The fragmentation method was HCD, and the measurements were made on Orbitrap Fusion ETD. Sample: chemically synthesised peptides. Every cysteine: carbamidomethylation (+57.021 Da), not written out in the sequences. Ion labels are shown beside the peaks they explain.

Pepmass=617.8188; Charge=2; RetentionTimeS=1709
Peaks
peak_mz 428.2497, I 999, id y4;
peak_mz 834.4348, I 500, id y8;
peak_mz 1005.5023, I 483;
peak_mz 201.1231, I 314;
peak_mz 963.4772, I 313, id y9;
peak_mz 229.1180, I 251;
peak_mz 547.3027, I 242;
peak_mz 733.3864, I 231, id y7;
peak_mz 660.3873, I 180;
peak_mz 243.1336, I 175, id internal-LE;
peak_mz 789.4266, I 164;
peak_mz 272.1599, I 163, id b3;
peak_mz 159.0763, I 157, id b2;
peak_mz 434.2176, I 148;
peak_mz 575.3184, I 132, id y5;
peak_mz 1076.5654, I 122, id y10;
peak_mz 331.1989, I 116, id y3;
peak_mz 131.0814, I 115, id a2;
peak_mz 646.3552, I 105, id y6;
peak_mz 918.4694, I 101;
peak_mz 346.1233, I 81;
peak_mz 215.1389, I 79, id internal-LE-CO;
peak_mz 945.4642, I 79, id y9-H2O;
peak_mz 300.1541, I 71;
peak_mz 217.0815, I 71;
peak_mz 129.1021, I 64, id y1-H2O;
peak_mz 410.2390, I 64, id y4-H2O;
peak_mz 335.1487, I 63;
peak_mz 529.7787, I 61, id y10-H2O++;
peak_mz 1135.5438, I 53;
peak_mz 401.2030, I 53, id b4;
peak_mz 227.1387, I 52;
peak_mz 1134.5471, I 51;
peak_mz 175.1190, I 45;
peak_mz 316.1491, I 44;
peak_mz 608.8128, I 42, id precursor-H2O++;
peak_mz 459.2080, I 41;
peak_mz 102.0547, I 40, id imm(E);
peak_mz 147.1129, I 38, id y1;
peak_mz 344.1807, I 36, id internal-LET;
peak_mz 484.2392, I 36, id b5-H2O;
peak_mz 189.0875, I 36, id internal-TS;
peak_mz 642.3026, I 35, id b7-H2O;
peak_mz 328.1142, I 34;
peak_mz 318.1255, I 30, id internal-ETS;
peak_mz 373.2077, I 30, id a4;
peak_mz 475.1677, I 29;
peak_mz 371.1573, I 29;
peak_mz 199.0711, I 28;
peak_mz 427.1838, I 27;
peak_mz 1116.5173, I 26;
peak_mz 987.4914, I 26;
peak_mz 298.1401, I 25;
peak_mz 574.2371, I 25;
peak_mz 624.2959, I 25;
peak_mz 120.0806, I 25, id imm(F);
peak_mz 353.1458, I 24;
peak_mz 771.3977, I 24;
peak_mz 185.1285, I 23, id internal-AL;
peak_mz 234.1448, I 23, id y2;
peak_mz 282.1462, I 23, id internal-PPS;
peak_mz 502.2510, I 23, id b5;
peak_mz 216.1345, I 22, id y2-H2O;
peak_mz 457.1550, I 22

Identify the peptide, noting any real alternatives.
SALETSAFPPSK, probability 0.99